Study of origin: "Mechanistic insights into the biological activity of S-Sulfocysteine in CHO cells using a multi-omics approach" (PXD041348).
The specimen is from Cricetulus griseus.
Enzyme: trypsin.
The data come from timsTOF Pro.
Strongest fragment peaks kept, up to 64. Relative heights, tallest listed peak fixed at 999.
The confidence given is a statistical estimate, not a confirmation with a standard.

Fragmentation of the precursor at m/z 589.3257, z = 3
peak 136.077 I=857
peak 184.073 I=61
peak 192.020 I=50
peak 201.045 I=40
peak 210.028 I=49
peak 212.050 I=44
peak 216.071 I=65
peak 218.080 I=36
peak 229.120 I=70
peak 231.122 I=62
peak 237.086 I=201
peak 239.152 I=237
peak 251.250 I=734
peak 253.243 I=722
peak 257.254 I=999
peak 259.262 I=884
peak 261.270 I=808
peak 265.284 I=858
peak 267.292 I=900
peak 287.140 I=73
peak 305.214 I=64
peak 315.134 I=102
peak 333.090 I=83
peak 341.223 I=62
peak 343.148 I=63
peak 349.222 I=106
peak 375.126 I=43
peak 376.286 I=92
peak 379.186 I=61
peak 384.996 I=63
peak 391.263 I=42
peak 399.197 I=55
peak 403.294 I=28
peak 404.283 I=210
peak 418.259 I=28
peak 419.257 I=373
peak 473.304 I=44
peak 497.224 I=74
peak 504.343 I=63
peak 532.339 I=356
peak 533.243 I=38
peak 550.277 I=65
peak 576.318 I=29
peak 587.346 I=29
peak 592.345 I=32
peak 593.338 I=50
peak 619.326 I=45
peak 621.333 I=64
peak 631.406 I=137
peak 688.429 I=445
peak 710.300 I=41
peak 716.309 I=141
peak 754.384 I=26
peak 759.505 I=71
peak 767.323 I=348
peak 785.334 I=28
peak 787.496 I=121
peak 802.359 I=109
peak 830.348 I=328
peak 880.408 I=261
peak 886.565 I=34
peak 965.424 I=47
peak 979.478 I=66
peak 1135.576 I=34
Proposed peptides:
* [TMTpro]-NIVGVVLGC[Carbamidomethyl]NNFR (99%)
Intensity explained: 21%
Bonds covered: 9 of 12
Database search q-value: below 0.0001
Protein's organism: Cricetulus griseus
Measured neutral mass: 1764.955 Da
Order not shown by the fragments: N10-R13
Fragment assignments:
peak 136.077 I=857 = n/a
peak 184.073 I=61 = n/a
peak 192.020 I=50 = n/a
peak 201.045 I=40 = n/a
peak 210.028 I=49 = n/a
peak 212.050 I=44 = n/a
peak 216.071 I=65 = n/a
peak 218.080 I=36 = n/a
peak 229.120 I=70 = n/a
peak 231.122 I=62 = n/a
peak 237.086 I=201 = n/a
peak 239.152 I=237 = n/a
peak 251.250 I=734 = n/a
peak 253.243 I=722 = n/a
peak 257.254 I=999 = n/a
peak 259.262 I=884 = n/a
peak 261.270 I=808 = n/a
peak 265.284 I=858 = n/a
peak 267.292 I=900 = n/a
peak 287.140 I=73 = n/a
peak 305.214 I=64 = tag ion
peak 315.134 I=102 = n/a
peak 333.090 I=83 = n/a
peak 341.223 I=62 = n/a
peak 343.148 I=63 = n/a
peak 349.222 I=106 = n/a
peak 375.126 I=43 = n/a
peak 376.286 I=92 = n/a
peak 379.186 I=61 = n/a
peak 384.996 I=63 = n/a
peak 391.263 I=42 = a1
peak 399.197 I=55 = n/a
peak 403.294 I=28 = n/a
peak 404.283 I=210 = n/a
peak 418.259 I=28 = n/a
peak 419.257 I=373 = b1
peak 473.304 I=44 = n/a
peak 497.224 I=74 = n/a
peak 504.343 I=63 = a2
peak 532.339 I=356 = b2
peak 533.243 I=38 = y4-NH3
peak 550.277 I=65 = y4
peak 576.318 I=29 = n/a
peak 587.346 I=29 = n/a
peak 592.345 I=32 = n/a
peak 593.338 I=50 = n/a
peak 619.326 I=45 = n/a
peak 621.333 I=64 = n/a
peak 631.406 I=137 = b3
peak 688.429 I=445 = b4
peak 710.300 I=41 = y5
peak 716.309 I=141 = n/a
peak 754.384 I=26 = n/a
peak 759.505 I=71 = a5
peak 767.323 I=348 = y6
peak 785.334 I=28 = n/a
peak 787.496 I=121 = b5
peak 802.359 I=109 = n/a
peak 830.348 I=328 = n/a
peak 880.408 I=261 = y7
peak 886.565 I=34 = b6
peak 965.424 I=47 = n/a
peak 979.478 I=66 = y8
peak 1135.576 I=34 = y10